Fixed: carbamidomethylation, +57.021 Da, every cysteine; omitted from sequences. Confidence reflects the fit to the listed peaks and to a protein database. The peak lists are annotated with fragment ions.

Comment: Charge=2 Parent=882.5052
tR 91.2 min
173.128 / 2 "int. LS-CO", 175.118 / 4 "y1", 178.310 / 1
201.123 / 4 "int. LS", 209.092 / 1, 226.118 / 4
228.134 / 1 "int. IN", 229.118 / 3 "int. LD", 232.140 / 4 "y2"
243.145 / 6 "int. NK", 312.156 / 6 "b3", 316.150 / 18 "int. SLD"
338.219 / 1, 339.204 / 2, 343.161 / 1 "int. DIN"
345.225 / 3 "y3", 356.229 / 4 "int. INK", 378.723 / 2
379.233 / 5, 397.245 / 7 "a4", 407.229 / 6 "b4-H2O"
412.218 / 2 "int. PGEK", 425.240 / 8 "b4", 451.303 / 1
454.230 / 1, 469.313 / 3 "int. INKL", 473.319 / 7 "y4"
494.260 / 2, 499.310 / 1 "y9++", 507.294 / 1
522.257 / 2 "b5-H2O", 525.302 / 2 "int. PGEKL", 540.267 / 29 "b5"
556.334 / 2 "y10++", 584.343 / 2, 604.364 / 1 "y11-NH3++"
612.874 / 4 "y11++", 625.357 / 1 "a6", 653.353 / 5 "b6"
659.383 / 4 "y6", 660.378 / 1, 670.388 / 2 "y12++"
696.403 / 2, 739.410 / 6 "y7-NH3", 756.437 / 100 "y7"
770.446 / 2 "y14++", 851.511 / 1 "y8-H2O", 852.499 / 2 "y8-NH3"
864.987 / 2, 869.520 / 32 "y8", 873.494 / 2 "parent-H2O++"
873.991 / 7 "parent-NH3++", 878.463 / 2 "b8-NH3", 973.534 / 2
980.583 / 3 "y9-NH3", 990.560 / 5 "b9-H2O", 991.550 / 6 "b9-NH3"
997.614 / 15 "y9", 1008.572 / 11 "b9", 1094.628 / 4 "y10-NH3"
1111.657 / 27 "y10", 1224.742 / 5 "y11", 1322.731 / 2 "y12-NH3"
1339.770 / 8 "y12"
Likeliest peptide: [Gln->pyro-Glu]-QLSLDINKLPGEKLGR - very high
Monoisotopic mass: 1762.9941 Da | Error: +1.0 ppm | Share of listed intensity explained: 93% | Bonds covered: 13 of 15 | Observed mass: 1762.996 Da | Residues the ladder does not order: Q1-L2, G11-E12

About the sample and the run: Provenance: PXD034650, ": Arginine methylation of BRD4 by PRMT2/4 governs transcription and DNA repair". The biological material was derived from Homo sapiens. Peptides were generated by digestion with trypsin. The fragmentation method was HCD, and the measurements were made on Orbitrap Fusion Lumos.